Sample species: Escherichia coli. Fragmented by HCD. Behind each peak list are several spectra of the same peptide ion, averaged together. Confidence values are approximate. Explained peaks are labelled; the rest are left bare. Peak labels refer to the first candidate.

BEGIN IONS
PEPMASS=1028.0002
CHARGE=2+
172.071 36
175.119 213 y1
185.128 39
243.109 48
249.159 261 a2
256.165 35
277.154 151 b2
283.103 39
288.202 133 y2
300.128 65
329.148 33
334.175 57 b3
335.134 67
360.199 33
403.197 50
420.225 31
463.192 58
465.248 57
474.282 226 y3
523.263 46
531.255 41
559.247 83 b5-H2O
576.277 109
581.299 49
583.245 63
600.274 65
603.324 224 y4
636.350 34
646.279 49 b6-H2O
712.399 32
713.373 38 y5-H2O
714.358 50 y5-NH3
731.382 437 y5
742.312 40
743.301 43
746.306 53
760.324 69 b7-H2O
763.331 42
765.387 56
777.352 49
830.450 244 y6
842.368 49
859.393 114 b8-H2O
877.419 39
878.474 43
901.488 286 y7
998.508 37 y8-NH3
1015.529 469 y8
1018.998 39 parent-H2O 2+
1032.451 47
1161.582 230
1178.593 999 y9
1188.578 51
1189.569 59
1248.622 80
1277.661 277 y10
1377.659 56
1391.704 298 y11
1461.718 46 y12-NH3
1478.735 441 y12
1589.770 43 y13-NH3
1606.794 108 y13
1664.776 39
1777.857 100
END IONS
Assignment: LYGN[Deamidated]QSNVYNAVQEWLR [99%]
Formula: C92H135N25O29
Calculated mass: 2053.9858 Da
Share of listed intensity explained: 72%
Bonds covered: 15 of 16
Protein: Membrane-bound lytic murein transglycosylase A (mltA, P0A935)
Residues: 73-89